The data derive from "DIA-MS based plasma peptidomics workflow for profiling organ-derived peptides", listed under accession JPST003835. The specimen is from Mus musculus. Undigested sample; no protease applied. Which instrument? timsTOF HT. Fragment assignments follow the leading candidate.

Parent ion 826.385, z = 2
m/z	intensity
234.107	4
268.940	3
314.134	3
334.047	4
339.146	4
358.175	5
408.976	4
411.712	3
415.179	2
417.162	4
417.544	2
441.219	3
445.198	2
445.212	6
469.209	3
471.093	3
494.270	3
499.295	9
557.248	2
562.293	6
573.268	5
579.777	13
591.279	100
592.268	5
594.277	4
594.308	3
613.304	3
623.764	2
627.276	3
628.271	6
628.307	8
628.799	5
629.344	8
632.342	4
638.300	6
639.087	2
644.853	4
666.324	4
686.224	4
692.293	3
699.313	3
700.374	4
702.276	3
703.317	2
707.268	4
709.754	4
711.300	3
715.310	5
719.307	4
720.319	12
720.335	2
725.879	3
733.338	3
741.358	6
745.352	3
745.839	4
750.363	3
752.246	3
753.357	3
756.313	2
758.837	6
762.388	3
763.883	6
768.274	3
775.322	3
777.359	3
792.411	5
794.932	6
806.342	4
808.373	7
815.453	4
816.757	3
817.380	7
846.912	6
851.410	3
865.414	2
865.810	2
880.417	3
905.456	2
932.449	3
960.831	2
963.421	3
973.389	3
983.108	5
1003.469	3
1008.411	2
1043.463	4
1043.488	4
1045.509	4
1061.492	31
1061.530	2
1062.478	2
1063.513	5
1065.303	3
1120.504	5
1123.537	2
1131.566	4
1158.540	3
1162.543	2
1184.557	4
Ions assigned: {"y2+": 234.107, "y5+": 591.279, "y6+": 720.319, "b6+": 629.344, "b9+": 932.449, "b10+": 1061.492, "b11+": 1158.540, "b11++": 579.777, "b12++": 628.307, "b14++": 753.357, "y5-H2O+": 573.268, "b10-H2O+": 1043.488, "precursor-H2O++": 817.380, "int(PPY)": 358.175, "int(STEP)": 415.179}
Sequence: VGVNKMDSTEPPYSQ (confidence 99%)
Modifications: none; Formula: C70H110N18O26S; Calculated monoisotopic mass: 1650.7559 Da; Explained intensity: 40%; Bonds covered: 7 of 14; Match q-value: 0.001; Source protein: Elongation factor 1-alpha 1 (Eef1a1, P10126); Taxon: Mus musculus; Observed mass: 1650.755 Da